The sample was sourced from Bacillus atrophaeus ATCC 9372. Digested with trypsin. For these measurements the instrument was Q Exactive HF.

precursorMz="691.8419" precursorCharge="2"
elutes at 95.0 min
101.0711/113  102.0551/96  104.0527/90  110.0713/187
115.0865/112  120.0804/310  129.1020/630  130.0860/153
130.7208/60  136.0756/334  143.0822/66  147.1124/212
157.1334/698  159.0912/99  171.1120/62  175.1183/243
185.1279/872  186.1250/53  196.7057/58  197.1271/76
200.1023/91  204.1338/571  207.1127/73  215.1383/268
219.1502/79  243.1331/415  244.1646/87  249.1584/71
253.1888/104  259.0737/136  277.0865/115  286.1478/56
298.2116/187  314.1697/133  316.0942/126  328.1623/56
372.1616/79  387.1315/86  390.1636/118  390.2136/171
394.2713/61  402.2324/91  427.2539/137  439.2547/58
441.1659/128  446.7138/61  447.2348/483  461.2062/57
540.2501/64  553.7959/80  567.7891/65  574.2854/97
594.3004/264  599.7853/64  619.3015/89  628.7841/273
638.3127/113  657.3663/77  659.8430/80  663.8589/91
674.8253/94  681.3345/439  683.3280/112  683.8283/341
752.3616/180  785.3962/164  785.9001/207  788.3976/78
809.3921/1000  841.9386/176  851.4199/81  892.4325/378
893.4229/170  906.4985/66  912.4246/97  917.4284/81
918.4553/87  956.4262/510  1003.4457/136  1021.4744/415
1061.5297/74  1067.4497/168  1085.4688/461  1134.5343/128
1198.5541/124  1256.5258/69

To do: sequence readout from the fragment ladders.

Converting the precursor at m/z 691.8419 (2+) to neutral mass gives 1381.669 Da.

With water plus a proton (19.018) as the starting point, the y ladder from the C-terminus reads:
y1 147.1124: +128.0946 = K
y2 204.1338: +57.0214 = G
y3 390.2136: +186.0798 = W
y4 447.2348: +57.0212 = G
y5 594.3004: +147.0656 = F
y6 681.3345: +87.0341 = S
y? 809.3921: +128.0576 = a gap consistent with Q, or A + G
y? 956.4262: +147.0341 = M(+15.99)
y? 1085.4688: +129.0426 = E
y? 1198.5541: +113.0853 = L/I
The gap from the last y ion to the whole peptide (MH+) is 184.12, which corresponds to a gap consistent with A + L/I

b series, read from the N-terminus, beginning at a proton (1.007):
b2 185.1279: +184.1206 = a gap consistent with A + L/I
b3 298.2116: +113.0837 = L/I
b4 427.2539: +129.0423 = E
b5 574.2854: +147.0315 = M(+15.99)

These singly charged ions give only part of the sequence: (184.1206 Da)LEM[+15.9949](128.0576 Da)SFGWGK. Any L could be I.

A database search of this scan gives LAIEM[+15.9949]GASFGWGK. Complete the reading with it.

184.1206 = LA (calculated 184.121)
128.0576 = GA (calculated 128.059)
Calculated mass 1381.670 Da; observed 1381.669 Da.

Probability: 99%
Interpreted peaks: 102.0551 -> imm(E), 104.0527 -> imm(M), 120.0804 -> imm(F), 129.1020 -> y1-H2O+, 130.0860 -> y1-NH3+, 147.1124 -> y1+, 157.1334 -> a2+, 159.0912 -> imm(W), 185.1279 -> b2+, 186.1250 -> y2-H2O+, 204.1338 -> y2+, 215.1383 -> internal IE-CO, 243.1331 -> internal IE, 259.0737 -> internal EM[+15.9949]-H2O, 277.0865 -> internal EM[+15.9949], 298.2116 -> b3+, 314.1697 -> internal AIE, 390.2136 -> y3+, 427.2539 -> b4+, 447.2348 -> y4+, 461.2062 -> internal AIEM[+15.9949], 574.2854 -> b5+, 594.3004 -> y5+, 599.7853 -> y11++, 659.8430 -> precursor-CH4SO++, 681.3345 -> y6+, 683.3280 -> precursor-NH3++, 809.3921 -> y8+, 892.4325 -> y9-CH4SO+, 956.4262 -> y9+, 1021.4744 -> y10-CH4SO+, 1067.4497 -> y10-H2O+, 1085.4688 -> y10+, 1198.5541 -> y11+